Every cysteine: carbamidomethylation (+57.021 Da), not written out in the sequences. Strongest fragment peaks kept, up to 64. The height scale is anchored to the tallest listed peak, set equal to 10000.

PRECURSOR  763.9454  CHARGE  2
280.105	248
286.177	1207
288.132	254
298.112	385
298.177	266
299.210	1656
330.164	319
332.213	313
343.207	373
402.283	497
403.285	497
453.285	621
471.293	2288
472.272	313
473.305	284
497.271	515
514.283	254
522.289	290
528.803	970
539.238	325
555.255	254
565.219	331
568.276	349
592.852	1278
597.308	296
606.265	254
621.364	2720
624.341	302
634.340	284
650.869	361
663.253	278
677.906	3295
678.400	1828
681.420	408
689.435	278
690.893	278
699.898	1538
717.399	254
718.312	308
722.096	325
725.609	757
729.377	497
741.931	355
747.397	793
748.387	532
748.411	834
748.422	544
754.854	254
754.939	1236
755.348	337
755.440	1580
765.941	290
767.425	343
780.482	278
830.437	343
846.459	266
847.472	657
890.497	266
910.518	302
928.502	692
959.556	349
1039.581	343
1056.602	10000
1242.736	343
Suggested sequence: TAIGKPLVSEEVRK, 0.70 / TALGKPLVSEEVRK, 0.25
The sequence fits with Ile and with Leu.
Explained peaks, taking the likeliest candidate: 286.18 is b3, 332.21 is b7-18^2, 402.28 is y3, 453.29 is b5-18, 471.29 is b5, 528.80 is y9^2, 592.85 is y10^2, 621.36 is y11^2, 677.91 is y12^2, 681.42 is b7, 690.89 is b13^2, 729.38 is y6-18, 747.40 is y6, 754.94 is precursor-18^2, 755.44 is precursor-17^2, 846.46 is y7, 959.56 is y8, 1039.58 is y9-17, 1056.60 is y9

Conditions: Derived from Flavobacterium sp. F52. Conditions of this sample: strain: DSM2064 (UW101); material: whole cells; medium: minimal A medium with glucose. Enzyme: trypsin. Spectra from Orbitrap Fusion.